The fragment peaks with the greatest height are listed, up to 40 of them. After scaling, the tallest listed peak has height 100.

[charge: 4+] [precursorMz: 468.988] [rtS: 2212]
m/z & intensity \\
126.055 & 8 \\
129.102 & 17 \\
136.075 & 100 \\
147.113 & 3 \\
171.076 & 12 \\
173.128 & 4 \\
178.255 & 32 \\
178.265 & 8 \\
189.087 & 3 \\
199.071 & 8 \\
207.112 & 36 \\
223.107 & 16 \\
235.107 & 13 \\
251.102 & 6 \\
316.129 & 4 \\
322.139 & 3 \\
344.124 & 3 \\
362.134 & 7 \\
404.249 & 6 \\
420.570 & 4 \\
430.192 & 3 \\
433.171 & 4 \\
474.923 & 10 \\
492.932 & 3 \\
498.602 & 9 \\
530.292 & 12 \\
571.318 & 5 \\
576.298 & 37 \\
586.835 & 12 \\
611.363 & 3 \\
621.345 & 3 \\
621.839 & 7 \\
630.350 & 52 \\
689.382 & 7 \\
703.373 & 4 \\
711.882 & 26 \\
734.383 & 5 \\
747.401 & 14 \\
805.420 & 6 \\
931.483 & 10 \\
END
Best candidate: ESYAYSLKNQIGDKEK
Reliability: high, 99%
Modified residues: none
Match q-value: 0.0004
Neutral mass: 1871.923 Da
Peak identities: 129.10 (y1-H2O), 136.08 (immonium Y), 147.11 (y1), 189.09 (a2), 199.07 (b2-H2O), 207.11 (int. YA-CO), 223.11 (int. SY-CO), 235.11 (int. YA), 251.10 (int. SY), 322.14 (int. SYA), 362.13 (b3-H2O), 404.25 (y3), 420.57 (y11^3+), 430.19 (int. GDKE), 433.17 (b4-H2O), 474.92 (y12^3+), 498.60 (y13^3+), 530.29 (y9^2+), 576.30 (y5), 586.84 (y10^2+), 621.35 (y11-H2O^2+), 621.84 (y11-NH3^2+), 630.35 (y11^2+), 689.38 (y6), 703.37 (y12-NH3^2+), 711.88 (y12^2+), 747.40 (y13^2+), 931.48 (y8)

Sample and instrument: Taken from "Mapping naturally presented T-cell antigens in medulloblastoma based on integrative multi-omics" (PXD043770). Sample: Homo sapiens. Immunopeptidomics atlas of medulloblastoma: HLA class I and class II peptides were immunoprecipitated from tumors of patients and sequenced by LC-MS/MS to find tumor-associated antigens, compared against a benign immunopeptidome database and integrated with transcriptomic and epigenetic data. Each tumor gives HLA class I and, for some, class II eluates, often with repeated injections. No protease was used to prepare these peptides. Mass spectrometer: Orbitrap Fusion Lumos. Fragmentation method: HCD.